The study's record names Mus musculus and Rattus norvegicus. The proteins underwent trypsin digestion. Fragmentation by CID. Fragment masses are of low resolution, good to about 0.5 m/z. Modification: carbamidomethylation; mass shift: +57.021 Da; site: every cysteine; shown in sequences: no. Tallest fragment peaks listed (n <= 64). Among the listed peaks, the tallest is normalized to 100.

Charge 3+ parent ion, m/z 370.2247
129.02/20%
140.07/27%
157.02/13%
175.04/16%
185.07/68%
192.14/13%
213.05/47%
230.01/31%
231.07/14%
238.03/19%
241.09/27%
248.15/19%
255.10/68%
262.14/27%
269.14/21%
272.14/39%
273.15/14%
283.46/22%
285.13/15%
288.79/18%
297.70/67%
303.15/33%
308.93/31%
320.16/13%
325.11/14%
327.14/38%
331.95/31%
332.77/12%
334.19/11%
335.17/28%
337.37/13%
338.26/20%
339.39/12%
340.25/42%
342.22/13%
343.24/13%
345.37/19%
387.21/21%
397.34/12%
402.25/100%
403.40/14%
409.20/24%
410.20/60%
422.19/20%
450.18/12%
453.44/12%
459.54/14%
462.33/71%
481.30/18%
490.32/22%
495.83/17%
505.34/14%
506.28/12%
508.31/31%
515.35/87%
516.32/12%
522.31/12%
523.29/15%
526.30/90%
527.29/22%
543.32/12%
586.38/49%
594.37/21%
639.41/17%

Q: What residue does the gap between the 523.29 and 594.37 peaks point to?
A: The interval measures 71.08 and matches alanine (A), residue mass 71.04.

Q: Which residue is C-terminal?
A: R (arginine).

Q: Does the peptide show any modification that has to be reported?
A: Nope.

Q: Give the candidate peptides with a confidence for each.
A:
#1 GKSHLAIVQR [99%]

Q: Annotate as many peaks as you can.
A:
- y3, 402.25
- y9++, 526.30
- y4, 515.35
- y8++, 462.33
- b6++, 297.70
- b4, 410.20
- y5, 586.38
- y2, 303.15
- b5++, 262.14
- b6, 594.37
- y1, 175.04
- b5, 523.29
- y3 M+1, 403.40
- b5-H2O, 505.34
- y4 M+1, 516.32

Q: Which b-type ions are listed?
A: b4, b5 and b6.

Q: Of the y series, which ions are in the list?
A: y1, y2, y3, y4, y5, y8 and y9.

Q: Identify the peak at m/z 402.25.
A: That peak, m/z 402.25, is y3: the last 3 residues (VQR), charge 1+.

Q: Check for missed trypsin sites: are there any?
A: 1 missed, following K2.